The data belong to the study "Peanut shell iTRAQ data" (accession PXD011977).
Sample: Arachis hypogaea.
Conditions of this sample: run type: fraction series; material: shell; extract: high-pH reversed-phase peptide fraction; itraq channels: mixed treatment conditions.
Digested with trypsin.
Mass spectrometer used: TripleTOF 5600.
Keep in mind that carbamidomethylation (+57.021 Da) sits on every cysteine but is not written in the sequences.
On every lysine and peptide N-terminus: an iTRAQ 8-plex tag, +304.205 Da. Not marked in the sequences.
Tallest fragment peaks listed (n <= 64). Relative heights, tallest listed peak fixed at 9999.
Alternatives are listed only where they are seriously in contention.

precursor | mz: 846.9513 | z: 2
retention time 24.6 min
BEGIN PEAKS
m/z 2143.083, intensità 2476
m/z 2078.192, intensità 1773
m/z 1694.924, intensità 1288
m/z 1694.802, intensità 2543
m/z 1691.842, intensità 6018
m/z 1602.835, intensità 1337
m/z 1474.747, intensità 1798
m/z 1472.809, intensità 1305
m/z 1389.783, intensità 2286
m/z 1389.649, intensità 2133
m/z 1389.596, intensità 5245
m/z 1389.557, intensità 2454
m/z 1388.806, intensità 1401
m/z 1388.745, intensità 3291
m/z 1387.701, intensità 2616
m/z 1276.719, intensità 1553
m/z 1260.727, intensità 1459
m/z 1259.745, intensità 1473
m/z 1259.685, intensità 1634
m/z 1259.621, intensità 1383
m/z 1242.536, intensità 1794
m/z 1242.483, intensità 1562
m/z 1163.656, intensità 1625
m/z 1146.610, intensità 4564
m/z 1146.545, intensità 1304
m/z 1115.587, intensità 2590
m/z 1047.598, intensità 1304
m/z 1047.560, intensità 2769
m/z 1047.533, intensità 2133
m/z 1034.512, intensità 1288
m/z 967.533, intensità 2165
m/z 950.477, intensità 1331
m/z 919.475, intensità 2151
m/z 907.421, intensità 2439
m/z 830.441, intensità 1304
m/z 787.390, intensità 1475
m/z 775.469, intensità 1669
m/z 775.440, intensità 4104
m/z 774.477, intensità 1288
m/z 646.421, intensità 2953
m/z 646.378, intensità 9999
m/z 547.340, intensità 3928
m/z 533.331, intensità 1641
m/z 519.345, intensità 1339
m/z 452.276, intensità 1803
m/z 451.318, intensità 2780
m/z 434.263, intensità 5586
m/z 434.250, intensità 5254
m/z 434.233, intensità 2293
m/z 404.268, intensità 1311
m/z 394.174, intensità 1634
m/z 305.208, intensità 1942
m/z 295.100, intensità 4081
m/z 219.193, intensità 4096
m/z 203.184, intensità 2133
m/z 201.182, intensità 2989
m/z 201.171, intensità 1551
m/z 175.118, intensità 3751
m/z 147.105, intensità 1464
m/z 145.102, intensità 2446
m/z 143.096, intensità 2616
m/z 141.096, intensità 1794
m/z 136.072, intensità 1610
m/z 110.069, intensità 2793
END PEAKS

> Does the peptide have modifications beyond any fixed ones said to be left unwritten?
No, there is none to report.

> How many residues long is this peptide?
It has 13 residues.

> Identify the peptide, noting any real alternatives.
EIVQASDGIMVAR
ID confidence: secure, 99%
Runners-up: none

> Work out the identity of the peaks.
  175.12 y1
  434.25 b1
  519.35 a2
  547.34 b2
  646.38 y6
  646.42 b3
  774.48 b4
  830.44 y8-H2O
  919.48 y9
  1047.53 y10
  1047.56 b7
  1146.61 y11
  1259.69 y12